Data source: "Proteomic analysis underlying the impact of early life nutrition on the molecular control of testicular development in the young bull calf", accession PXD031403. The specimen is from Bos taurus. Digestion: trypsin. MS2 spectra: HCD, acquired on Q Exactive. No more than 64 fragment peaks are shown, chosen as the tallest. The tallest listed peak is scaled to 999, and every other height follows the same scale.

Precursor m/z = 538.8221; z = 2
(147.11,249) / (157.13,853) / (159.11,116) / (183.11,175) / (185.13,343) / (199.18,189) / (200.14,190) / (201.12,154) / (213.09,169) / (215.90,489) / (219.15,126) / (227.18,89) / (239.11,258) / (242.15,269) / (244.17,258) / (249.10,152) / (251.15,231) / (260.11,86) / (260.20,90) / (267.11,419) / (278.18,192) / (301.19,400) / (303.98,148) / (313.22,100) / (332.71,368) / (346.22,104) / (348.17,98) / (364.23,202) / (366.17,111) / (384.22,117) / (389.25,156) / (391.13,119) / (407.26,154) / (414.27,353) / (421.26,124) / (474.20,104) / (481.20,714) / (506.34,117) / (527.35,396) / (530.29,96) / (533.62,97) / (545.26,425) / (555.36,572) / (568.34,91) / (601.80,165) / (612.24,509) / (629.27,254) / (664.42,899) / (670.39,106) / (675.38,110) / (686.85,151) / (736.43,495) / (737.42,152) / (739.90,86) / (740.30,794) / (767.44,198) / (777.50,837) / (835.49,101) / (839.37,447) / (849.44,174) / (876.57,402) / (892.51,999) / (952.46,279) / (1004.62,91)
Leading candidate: ALGVTEVFIK (confidence 0.99)
Mods: none; Molecular formula: C51H85N11O14; Theoretical neutral mass: 1075.6277 Da; Intensity explained: 22%; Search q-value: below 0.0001; Protein match: Serpin family I member 1 (SERPINI1, E1BCA5); Measured neutral mass: 1075.630 Da
Identified fragments: 147.11: y1; 157.13: a2; 185.13: b2; 242.15: b3; 260.20: y2; 389.25: y3-H2O; 407.26: y3; 506.34: y4; 670.39: b7; 736.43: y6; 835.49: y7; 892.51: y8
Further peaks fit a co-eluting peptide: HEVDMQVLHLLGPK, 3+, precursor 539.29. Ions: 244.17: y2; 267.11: b2; 301.19: y3; 366.17: b3; 414.27: y4; 481.20: b4; 527.35: y5; 612.24: b5; 664.42: y6; 740.30: b6; 777.50: y7; 839.37: b7; 876.57: y8; 952.46: b8; 1004.62: y9